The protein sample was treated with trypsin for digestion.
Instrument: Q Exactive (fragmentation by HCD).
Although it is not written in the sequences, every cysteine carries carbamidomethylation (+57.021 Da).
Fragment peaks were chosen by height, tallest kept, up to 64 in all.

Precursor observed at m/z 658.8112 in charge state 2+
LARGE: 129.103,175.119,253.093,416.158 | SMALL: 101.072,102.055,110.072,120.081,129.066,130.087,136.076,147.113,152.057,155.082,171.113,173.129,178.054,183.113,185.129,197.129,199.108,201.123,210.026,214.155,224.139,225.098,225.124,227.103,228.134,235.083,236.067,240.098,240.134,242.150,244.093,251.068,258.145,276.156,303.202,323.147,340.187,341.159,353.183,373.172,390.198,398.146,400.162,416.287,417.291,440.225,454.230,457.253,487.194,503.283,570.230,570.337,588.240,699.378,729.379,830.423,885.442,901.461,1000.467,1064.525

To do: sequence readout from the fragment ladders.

The precursor at m/z 658.8112 with charge 2+ has a neutral mass of 1315.608 Da.

We read the y series from the C-terminus, starting from water plus a proton (19.018):
y1 147.113: +128.095 = K
y2 276.156: +129.043 = E
y3 390.198: +114.042 = N
y4 503.283: +113.085 = L/I
y6 729.379: +226.096 = a gap consistent with E + P
y7 830.423: +101.044 = T
y8 901.461: +71.038 = A
y9 1064.525: +163.064 = Y
Final y -> MH+: 252.09 = a gap consistent with D + H

The b ions, taken from the N-terminus, build up from a proton (1.007):
b2 253.093: +252.086 = a gap consistent with D + H
b3 416.158: +163.065 = Y
b4 487.194: +71.036 = A
b5 588.240: +101.046 = T

Result: [gap 252.086]YAT[gap 226.096]LNEK, incomplete where a mass is shown. L is written for L/I.

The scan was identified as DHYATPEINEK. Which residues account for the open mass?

The gap of 252.086 is DH, calculated 252.086.
The gap of 226.096 is PE, calculated 226.095.
Its calculated mass is 1315.604 Da, and the precursor gives 1315.608.

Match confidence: secure, 99%
Labelled peaks: 253.093 b(2) | 129.103 y(1)-H2O | 416.158 b(3) | 147.113 y(1) | 110.072 imm H | 729.379 y(6) | 225.098 a(2) | 136.076 imm Y | 102.055 imm E | 258.145 y(2)-H2O | 390.198 y(3) | 235.083 b(2)-H2O | 130.087 y(1)-NH3 | 503.283 y(4) | 227.103 PE internal | 244.093 NE internal | 340.187 PEI internal | 487.194 b(4) | 901.461 y(8) | 199.108 TP internal | 570.230 b(5)-H2O | 1064.525 y(9) | 398.146 b(3)-H2O | 276.156 y(2) | 171.113 TP-CO internal | 373.172 y(3)-NH3 | 588.240 b(5) | 228.134 IN internal | 454.230 PEIN internal | 830.423 y(7)